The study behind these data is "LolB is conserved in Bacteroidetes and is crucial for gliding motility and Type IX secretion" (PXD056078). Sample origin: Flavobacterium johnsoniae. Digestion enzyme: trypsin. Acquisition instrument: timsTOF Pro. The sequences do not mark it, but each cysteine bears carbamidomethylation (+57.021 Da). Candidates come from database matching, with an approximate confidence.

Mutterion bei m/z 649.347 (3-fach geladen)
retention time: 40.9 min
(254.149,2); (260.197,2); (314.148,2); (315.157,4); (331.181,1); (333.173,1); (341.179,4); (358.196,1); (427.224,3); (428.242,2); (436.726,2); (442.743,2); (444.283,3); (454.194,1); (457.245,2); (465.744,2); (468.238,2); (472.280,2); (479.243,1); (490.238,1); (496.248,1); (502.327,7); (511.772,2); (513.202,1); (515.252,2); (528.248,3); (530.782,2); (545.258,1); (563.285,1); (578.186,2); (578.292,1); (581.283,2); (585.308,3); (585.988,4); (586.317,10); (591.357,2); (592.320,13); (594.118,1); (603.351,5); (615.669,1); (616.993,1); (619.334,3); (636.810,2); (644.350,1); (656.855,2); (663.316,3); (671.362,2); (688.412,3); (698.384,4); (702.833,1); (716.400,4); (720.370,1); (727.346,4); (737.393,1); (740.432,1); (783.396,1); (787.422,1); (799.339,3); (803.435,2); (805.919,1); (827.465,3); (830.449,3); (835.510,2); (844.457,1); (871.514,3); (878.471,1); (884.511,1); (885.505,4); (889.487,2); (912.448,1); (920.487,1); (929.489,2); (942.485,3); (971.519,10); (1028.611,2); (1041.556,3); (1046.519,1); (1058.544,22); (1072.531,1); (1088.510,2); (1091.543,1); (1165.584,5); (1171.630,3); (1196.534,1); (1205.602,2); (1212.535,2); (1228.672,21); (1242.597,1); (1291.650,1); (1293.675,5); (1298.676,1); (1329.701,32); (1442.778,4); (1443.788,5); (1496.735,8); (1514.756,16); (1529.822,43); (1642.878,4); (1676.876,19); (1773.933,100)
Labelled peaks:
mz,ion
260.197,y2+
442.743,y8++
502.327,y4+
586.317,y11++
663.316,b14-H2O++
740.432,y6+
827.465,y7+
830.449,y16-NH3++
878.471,y17-H2O++
971.519,y9+
1058.544,y10+
1171.630,y11+
1228.672,y12+
1329.701,y13+
1442.778,y14+
1443.788,y14+ M+1
1529.822,y15+
1676.876,y16+
1773.933,y17+
First choice: TAPFSITGLSSGSHTIEIK
Probability: 0.99
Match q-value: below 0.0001; Protein: SprB (sprB, A1E5U5); Organism: Flavobacterium johnsoniae; Observed mass: 1945.019 Da; Order not fixed by the main ion series: T1-A2, H14-T15, I16-E17, I18-K19